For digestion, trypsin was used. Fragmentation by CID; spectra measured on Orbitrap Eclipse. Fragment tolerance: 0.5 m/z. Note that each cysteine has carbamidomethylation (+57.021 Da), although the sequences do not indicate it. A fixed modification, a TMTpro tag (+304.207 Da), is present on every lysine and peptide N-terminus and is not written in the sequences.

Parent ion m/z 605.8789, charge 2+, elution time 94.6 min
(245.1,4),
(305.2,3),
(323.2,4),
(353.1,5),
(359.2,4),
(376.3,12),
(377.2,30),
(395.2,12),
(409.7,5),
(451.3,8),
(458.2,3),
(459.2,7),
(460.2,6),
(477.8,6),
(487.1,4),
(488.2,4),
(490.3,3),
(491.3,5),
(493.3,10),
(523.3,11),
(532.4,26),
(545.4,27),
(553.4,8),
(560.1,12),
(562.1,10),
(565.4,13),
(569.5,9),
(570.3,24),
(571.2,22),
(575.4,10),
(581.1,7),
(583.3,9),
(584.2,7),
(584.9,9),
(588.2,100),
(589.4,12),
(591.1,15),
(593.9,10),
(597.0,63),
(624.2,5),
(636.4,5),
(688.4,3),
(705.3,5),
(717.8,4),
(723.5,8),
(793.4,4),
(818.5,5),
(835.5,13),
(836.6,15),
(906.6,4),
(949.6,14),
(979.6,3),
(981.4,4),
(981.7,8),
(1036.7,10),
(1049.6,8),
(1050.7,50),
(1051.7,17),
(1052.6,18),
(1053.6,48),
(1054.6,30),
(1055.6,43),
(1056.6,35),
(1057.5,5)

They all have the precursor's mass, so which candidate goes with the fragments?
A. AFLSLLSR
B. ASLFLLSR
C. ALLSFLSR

Choice A, AFLSLLSR.

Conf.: 0.99
Interpreted peaks:
ion	m/z
y5	575.4
y6	688.4
y7	835.5
b1	376.3
b2	523.3
b3	636.4
b4	723.5
b5	836.6
b6	949.6
b7	1036.7
y2-NH3	245.1
b4-H2O	705.3
prec-H2O++	597.0